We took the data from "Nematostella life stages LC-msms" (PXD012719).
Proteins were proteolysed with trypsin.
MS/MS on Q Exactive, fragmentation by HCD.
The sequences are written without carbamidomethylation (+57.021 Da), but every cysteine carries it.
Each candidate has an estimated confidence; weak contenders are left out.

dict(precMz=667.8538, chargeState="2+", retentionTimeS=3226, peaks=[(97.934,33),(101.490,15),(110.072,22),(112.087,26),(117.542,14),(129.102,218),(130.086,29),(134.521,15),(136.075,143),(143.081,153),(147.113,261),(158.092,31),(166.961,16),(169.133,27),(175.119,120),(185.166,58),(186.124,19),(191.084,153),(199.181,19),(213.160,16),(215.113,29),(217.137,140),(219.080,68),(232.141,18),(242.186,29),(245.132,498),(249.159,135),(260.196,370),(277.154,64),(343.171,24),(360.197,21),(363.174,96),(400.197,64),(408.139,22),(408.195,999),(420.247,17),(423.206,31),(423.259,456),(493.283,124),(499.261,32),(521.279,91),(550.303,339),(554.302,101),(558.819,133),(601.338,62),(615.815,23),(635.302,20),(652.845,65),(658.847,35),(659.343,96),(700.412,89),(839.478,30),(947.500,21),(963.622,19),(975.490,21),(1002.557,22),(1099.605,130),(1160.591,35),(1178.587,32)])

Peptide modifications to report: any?
Nope.

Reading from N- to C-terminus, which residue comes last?
Arginine, written R.

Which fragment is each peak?
175.119 y(1) +R
232.141 y(2) +G
360.197 y(3) +Q
601.338 y(5) +QI
700.412 y(6) +V
558.819 y(9) 2+ +PYR
219.080 b(2) +SM
635.302 b(5) +PYR
1160.591 b(10)
158.092 y(1)-NH3
215.113 y(2)-NH3
343.171 y(3)-NH3
839.478 y(7)-NH3
420.247 y(7)-NH3 2+
1002.557 y(8)-NH3
1099.605 y(9)-NH3
550.303 y(9)-NH3 2+
423.206 b(7)-NH3 2+
191.084 a(2)
658.847 parent-H2O 2+
659.343 parent-NH3 2+
112.087 R-NH3 immonium
136.075 Y immonium

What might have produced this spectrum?
SMPYRVQIQGR
How sure: confident

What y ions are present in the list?
y1, y2, y3, y5, y6 and y9.

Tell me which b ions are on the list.
b2, b5 and b10.

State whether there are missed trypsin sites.
Total missed: 1 (after R5).